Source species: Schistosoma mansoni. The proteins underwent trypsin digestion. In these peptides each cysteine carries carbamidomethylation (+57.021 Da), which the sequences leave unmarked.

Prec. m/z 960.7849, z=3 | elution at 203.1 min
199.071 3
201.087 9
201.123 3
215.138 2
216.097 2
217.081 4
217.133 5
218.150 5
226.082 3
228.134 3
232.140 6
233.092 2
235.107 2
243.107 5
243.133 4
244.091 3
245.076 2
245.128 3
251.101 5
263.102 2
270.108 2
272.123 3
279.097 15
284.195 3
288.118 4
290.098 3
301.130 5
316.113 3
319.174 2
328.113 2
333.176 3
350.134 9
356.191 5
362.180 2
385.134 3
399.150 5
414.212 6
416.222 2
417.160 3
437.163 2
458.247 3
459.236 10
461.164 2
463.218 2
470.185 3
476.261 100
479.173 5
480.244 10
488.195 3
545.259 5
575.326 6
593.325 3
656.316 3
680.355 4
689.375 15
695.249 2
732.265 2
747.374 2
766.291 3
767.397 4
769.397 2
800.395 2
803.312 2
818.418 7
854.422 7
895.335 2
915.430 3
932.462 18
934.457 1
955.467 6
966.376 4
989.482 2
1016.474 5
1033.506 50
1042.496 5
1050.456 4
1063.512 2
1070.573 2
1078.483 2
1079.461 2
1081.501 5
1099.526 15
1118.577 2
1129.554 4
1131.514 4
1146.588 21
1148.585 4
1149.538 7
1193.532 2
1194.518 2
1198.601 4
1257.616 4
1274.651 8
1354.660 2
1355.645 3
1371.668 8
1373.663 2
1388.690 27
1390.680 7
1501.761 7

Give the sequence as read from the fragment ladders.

With m/z 960.7849 and charge 3+, the precursor has a neutral mass of 2879.333 Da.

y ladder as read from the C-terminus, with water plus a proton (19.018) as the base:
y2 232.140: +213.122 = a gap that may be G + R, or N + V (this step gives no order)
y4 476.261: +244.121 = a gap that may be F + P, or L/I + M (this step gives no order)
y5 575.326: +99.065 = V
y6 689.375: +114.049 = N
y7 818.418: +129.043 = E
y8 932.462: +114.044 = N
y9 1033.506: +101.044 = T
y10 1146.588: +113.082 = L/I
y11 1274.651: +128.063 = Q
y12 1388.690: +114.039 = N
y13 1501.761: +113.071 = L/I
Between the last y ion and the whole peptide (MH+): 1378.58 = residues left unassigned

b series, reading in from the N-terminus, initial value a proton (1.007):
b2 279.097: +278.090 = a gap that may be D + Y, or F + M, or M + M(+15.99) (this step gives no order)
b3 350.134: +71.037 = A
b4 479.173: +129.039 = E
b6 695.249: +216.076 = a gap that may be D + T, or E + S (this step gives no order)
b7 766.291: +71.042 = A
b8 895.335: +129.044 = E
b9 966.376: +71.041 = A
b10 1079.461: +113.085 = L/I

Joining the ladders at b 1079.461 and y 1501.761: 300.13 = a gap that may be H + Y, or N + W (this step gives no order)

From these steps alone: (278.090 Da)AE(216.076 Da)AEAL(300.13 Da)LNQLTNENV(244.121 Da)(213.122 Da). L is written for L/I.

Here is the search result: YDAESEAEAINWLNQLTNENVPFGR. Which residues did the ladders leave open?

The gap of 278.090 is YD, calculated 278.090.
The gap of 216.076 is SE, calculated 216.075.
The gap of 300.13 is NW, calculated 300.122.
The gap of 244.121 is PF, calculated 244.121.
The gap of 213.122 is GR, calculated 213.123.
Peptide mass: 2879.336 Da (calculated).

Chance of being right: 0.99
Fragment ions: 232.140 -> y2 +GR, 476.261 -> y4 +PF, 575.326 -> y5 +V, 689.375 -> y6 +N, 818.418 -> y7 +E, 932.462 -> y8 +N, 1033.506 -> y9 +T, 1146.588 -> y10 +L, 1274.651 -> y11 +Q, 1388.690 -> y12 +N, 1501.761 -> y13 +L, 279.097 -> b2 +YD, 350.134 -> b3 +A, 479.173 -> b4 +E, 695.249 -> b6 +SE, 766.291 -> b7 +A, 895.335 -> b8 +E, 966.376 -> b9 +A, 1079.461 -> b10 +I, 362.180 -> y3-17, 458.247 -> y4-18, 459.236 -> y4-17, 800.395 -> y7-18, 915.430 -> y8-17, 1016.474 -> y9-17, 1129.554 -> y10-17, 1257.616 -> y11-17, 1371.668 -> y12-17, 461.164 -> b4-18, 251.101 -> a2, 199.071 -> int(ES-18), 201.087 -> int(AE), 215.138 -> int(LT), 216.097 -> int(TN), 217.081 -> int(ES), 217.133 -> int(PF-28), 226.082 -> int(NE-18), 228.134 -> int(IN), 243.107 -> int(NQ), 244.091 -> int(NE), 245.128 -> int(PF), 270.108 -> int(AES-18), 272.123 -> int(AEA), 288.118 -> int(AES), 301.130 -> int(NW), 316.113 -> int(DAE), 356.191 -> int(LNQ), 414.212 -> int(INW), 417.160 -> int(AESE)